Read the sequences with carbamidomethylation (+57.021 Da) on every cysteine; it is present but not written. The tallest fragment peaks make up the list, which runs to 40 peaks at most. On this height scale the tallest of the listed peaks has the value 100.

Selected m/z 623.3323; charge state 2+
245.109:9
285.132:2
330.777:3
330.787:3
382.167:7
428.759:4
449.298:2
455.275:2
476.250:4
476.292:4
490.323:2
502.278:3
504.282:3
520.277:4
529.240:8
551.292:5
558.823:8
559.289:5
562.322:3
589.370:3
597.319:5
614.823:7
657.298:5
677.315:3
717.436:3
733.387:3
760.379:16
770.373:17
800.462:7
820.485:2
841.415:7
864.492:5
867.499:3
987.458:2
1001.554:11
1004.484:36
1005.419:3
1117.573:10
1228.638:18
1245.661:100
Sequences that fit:
1) KIYALQFHPE: confident, 99%
Modifications: none
Formula: C60H88N14O15
Calculated mass: 1244.6554 Da
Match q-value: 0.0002
Neutral mass: 1244.650 Da
Fragment ions: y2 at 245.109 | y3 at 382.167 | y4 at 529.240 | y5 at 657.298 | y6 at 770.373 | y7 at 841.415 | y8 at 1004.484 | y9 at 1117.573 | y9++ at 559.289 | b4 at 476.292 | b5 at 589.370 | b6 at 717.436 | b7 at 864.492 | b8 at 1001.554 | y8-NH3 at 987.458 | precursor-NH3++ at 614.823 | precursor at 1245.661 | int YALQ at 476.250

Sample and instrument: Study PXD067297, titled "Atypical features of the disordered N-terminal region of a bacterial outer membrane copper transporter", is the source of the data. The sample was sourced from Caulobacter vibrioides NA1000. Recorded for this sample: strain: NA1000; medium: PYE. Digestion: trypsin. Spectra were acquired on timsTOF Pro.